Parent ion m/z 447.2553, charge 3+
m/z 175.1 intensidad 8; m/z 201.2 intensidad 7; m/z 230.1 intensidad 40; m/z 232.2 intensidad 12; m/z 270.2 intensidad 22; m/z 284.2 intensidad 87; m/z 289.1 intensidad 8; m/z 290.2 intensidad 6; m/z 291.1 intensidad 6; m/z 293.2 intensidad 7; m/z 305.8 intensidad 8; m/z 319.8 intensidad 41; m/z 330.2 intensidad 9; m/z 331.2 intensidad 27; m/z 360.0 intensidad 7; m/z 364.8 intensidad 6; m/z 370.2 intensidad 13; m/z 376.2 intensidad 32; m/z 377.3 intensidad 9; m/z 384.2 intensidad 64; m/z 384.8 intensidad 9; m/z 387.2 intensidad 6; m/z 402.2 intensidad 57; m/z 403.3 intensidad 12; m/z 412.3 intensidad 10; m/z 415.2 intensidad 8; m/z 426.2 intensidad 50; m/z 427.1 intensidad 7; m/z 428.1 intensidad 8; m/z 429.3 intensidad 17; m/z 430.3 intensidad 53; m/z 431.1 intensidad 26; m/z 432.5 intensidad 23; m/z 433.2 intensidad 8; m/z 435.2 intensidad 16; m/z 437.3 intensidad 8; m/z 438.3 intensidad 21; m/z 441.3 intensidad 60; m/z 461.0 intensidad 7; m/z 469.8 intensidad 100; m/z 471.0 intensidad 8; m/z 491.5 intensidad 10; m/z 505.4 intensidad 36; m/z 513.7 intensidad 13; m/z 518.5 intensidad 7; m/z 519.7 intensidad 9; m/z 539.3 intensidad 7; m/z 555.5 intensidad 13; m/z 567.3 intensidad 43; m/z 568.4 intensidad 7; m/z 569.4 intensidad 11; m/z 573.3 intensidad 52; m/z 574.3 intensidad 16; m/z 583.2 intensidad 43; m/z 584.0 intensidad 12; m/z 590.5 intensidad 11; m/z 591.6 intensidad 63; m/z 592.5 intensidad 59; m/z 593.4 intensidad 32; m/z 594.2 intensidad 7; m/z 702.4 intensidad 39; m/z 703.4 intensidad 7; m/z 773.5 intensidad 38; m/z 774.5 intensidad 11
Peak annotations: 175.1 = y1, 232.2 = y2, 284.2 = b3²⁺, 289.1 = a1, 319.8 = b4²⁺, 331.2 = y3, 384.2 = b5²⁺, 387.2 = y7²⁺, 402.2 = a2, 412.3 = b2-H2O, 430.3 = b2, 441.3 = precursor-H2O³⁺, 505.4 = b7²⁺, 539.3 = a3, 567.3 = b3, 568.4 = b3 13C, 573.3 = y5, 574.3 = y5 13C, 583.2 = b9²⁺, 702.4 = y6, 703.4 = y6 13C, 773.5 = y7, 774.5 = y7 13C
Candidate: [+229.1629]-SLHAEELVGR
Assignment confidence: 99%
Next best: none in contention
PTMs: a TMT 6/10/11-plex tag on the N-terminus; Explained intensity: 49%; Protein: Tuberin (TSC2, P49815); Stretches of unproven order: S1-L2, E6-L7

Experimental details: The sample derives from Homo sapiens. Conditions of this sample: fraction: 17. Proteins were digested with trypsin. The mass spectrometer used was Orbitrap Fusion Lumos, with CID as the fragmentation method. Fragment tolerance: 0.5 m/z.